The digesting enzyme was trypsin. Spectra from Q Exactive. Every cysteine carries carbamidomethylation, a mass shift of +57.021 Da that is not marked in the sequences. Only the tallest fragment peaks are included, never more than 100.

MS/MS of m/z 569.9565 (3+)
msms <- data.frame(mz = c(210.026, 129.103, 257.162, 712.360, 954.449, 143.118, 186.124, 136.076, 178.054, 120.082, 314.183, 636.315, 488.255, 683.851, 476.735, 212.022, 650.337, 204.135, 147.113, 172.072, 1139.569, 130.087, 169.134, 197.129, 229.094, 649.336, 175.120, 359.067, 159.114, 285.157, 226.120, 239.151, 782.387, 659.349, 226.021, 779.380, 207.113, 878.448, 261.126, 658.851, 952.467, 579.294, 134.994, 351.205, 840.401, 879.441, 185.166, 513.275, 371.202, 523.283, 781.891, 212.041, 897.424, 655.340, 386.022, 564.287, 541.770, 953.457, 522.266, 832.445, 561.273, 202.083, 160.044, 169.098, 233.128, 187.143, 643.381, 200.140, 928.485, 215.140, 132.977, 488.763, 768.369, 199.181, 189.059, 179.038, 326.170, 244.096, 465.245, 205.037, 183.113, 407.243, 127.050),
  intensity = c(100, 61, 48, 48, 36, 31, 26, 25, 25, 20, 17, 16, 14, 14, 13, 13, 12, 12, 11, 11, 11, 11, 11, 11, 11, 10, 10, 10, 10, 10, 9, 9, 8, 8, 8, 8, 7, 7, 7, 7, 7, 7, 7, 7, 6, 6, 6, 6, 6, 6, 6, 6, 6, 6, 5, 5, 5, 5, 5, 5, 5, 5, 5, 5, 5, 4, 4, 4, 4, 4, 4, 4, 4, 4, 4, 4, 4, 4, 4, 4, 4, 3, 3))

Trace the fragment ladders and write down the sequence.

The precursor has m/z 569.9565 and charge 3+, which gives a neutral mass of 1706.848 Da.

Starting from water plus a proton (19.018), the y series reads from the C-terminus:
y1 147.113: +128.095 = K
y2 204.135: +57.022 = G
y3 351.205: +147.070 = F
y ion 465.245: +114.040 = maybe N, or G + G
y ion 522.266: +57.021 = G
y ion 579.294: +57.028 = G
y ion 636.315: +57.021 = G
y ion 840.401: +204.086 = a mass that would fit F + G
y ion 897.424: +57.023 = G
y ion 954.449: +57.025 = G
y ion 1139.569: +185.120 = a mass that would fit G + K
From the last y ion to the intact peptide (MH+): 568.29 = an open gap

The b ions, taken from the N-terminus, build up from a proton (1.007):
b ion 172.072: +171.065 = a mass that would fit G + N
b ion 285.157: +113.085 = L/I

Between the cleavages of b 285.157 and y 1139.569, by the precursor mass: 284.14 = a mass that would fit F + H

Together the steps give (171.065 Da)L(284.14 Da)(185.120 Da)GG(204.086 Da)GGG(114.040 Da)FGK, with each open stretch written as its mass. Each L may be isoleucine.

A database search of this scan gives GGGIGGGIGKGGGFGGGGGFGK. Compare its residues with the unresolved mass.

Gap 171.065 -> GGG (171.064)
Gap 284.14 -> GGGI (284.148)
Gap 185.120 -> GK (185.116)
Gap 204.086 -> GF (204.090)
Gap 114.040 -> GG (114.043)
Calculated mass 1706.849 Da; observed 1706.848 Da.

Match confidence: 0.99
Assigned peaks: Imm-F 120.082, y1-18 129.103, y1-17 130.087, y1 147.113, b3 172.072, y2-18 186.124, y2 204.135, int(GGGG) 229.094, y5^2 233.128, a4 257.162, b4 285.157, y3 351.205, y5 465.245, y6 522.266, y13^2 541.770, precursor-17^3 564.287, y7 579.294, y8 636.315, y16^2 655.340, y17^2 683.851, y18^2 712.360, y10 840.401, y11 897.424, y12 954.449, y14 1139.569